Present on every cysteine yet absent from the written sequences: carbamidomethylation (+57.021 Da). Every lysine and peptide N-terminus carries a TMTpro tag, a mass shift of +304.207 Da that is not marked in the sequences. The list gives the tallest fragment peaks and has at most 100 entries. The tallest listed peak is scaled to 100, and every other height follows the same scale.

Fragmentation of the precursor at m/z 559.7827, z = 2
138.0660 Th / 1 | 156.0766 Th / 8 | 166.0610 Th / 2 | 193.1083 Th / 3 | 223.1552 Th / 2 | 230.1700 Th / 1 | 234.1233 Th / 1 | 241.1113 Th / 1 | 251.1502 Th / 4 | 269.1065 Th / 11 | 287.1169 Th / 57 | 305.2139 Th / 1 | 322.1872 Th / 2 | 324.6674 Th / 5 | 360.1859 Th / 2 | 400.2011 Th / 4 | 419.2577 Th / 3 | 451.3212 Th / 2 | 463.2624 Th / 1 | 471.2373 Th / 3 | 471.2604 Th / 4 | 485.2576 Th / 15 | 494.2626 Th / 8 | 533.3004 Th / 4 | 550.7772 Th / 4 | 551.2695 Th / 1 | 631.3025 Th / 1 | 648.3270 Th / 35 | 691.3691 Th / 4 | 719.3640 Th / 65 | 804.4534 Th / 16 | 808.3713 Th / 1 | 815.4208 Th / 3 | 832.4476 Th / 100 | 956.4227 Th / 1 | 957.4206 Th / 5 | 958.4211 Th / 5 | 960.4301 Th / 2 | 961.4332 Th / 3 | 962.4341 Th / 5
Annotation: 287.1169 [y2 +HM]; 400.2011 [y3 +L]; 471.2373 [y4 +A]; 419.2577 [b1 +N]; 533.3004 [b2 +N]; 648.3270 [b3 +D]; 719.3640 [b4 +A]; 832.4476 [b5 +L]; 485.2576 [b6++ +H]; 269.1065 [y2-H2O]; 631.3025 [b3-NH3]; 815.4208 [b5-NH3]; 691.3691 [a4]; 804.4534 [a5]; 550.7772 [parent-H2O++]; 551.2695 [parent-NH3++]; 223.1552 [int. LH-CO]; 251.1502 [int. LH]; 322.1872 [int. ALH]; 305.2139 [whole tag]
Top candidate: NNDALHM, 99%
PTMs: only the fixed ones
Molecular formula: C40[13C]7H76N12[15N]2O15S
Mass error: -0.2 ppm
Matched intensity: 84%
From protein: Unconventional myosin-VI (Myo6, Q64331)
Location: 597-603
Species: Mus musculus
Order taken from the database: none

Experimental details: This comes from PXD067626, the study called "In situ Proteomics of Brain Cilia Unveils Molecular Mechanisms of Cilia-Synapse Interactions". Organism of origin: Mus musculus. Experimental condition: extract: streptavidin-enriched biotinylated proteins; fraction: fraction 2. Proteolysis was carried out with trypsin. Fragmentation used: HCD.